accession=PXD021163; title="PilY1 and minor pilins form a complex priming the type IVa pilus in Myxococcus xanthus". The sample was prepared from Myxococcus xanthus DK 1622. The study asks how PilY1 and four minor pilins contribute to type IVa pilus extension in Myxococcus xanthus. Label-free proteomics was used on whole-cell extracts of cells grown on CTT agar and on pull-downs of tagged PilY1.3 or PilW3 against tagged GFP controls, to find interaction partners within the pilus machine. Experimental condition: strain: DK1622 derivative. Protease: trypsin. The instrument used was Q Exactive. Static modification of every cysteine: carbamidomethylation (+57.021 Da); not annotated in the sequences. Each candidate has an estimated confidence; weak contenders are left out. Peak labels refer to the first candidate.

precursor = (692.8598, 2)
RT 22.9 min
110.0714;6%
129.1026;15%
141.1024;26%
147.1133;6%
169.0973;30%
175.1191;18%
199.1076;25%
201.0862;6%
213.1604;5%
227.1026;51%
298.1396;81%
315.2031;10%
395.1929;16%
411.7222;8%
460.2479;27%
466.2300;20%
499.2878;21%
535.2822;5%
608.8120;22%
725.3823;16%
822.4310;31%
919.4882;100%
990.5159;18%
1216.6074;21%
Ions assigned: 129.10 (y1-H2O), 141.10 (a2), 147.11 (y1), 169.10 (b2), 199.11 (int PE-CO), 201.09 (int EA), 227.10 (int PE), 298.14 (int APE), 315.20 (y3), 395.19 (b4), 411.72 (y8^2), 460.25 (y9^2), 466.23 (b5), 499.29 (y5), 608.81 (y12^2), 725.38 (y7), 822.43 (y8), 919.49 (y9)
Best match: PAPEAPPPEPSPAK
Assignment confidence: 99%
Chemical formula: C63H97N15O20
Explained intensity: 87%
Bonds covered: 8 of 13
Protein's organism: Myxococcus xanthus
Measured neutral mass: 1383.705 Da
Residues whose order the peaks leave open: P1-A2, P3-E4, P8-E9, P10-S11, P12-A13